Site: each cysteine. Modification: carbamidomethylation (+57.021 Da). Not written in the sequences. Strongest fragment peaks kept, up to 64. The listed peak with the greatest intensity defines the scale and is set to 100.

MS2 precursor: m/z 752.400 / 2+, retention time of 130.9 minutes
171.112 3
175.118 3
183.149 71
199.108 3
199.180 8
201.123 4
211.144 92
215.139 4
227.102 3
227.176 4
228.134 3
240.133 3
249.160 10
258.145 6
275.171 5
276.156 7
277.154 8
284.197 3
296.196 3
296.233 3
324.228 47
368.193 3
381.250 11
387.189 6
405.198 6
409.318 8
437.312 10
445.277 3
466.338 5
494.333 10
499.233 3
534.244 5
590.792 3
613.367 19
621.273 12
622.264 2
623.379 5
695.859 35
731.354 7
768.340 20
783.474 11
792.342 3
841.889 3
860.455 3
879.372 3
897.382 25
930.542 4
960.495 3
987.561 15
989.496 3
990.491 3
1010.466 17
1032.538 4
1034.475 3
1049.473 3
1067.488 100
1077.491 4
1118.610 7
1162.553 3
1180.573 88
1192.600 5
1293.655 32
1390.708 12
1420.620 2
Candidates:
  IPIIGLEFSEEEK - 99%
Elemental formula: C69H110N14O23
Calculated mass: 1502.7868 Da
Explained intensity: 81%
Bond coverage: 11 of 12
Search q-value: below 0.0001
Protein match: Transcriptional regulator (DegT/DnrJ/Eryc1 family) (degT, O67617)
Position in protein: 3-15
Species: Aquifex aeolicus
Measured neutral mass: 1502.785 Da
Order not shown by the fragments: E12-K13
Assignments: 171.11 = int. IG, 183.15 = a2, 199.18 = int. II-CO, 211.14 = b2, 227.18 = int. II, 258.15 = y2-H2O, 276.16 = y2, 284.20 = int. IIG, 296.23 = a3, 324.23 = b3, 381.25 = int. PIIG, 387.19 = y3-H2O, 405.20 = y3, 409.32 = a4, 437.31 = b4, 466.34 = a5, 494.33 = b5, 534.24 = y4, 590.79 = y10^2, 621.27 = y5, 623.38 = int. PIIGLE, 695.86 = y12^2, 768.34 = y6, 879.37 = y7-H2O, 897.38 = y7, 1010.47 = y8, 1049.47 = y9-H2O, 1067.49 = y9, 1162.55 = y10-H2O, 1180.57 = y10, 1293.66 = y11, 1390.71 = y12

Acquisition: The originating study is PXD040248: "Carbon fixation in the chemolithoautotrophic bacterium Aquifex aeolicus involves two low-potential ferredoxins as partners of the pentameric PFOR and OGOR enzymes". Sample from Aquifex aeolicus. Recorded for this sample: strain: VF5; material: cells; medium: SME mineral medium with thiosulfate under H2/CO2; time: late exponential phase; extract: total protein extract (5% SDS), S-Trap digestion. The digesting enzyme was trypsin. Instrument and fragmentation method: Q Exactive, HCD.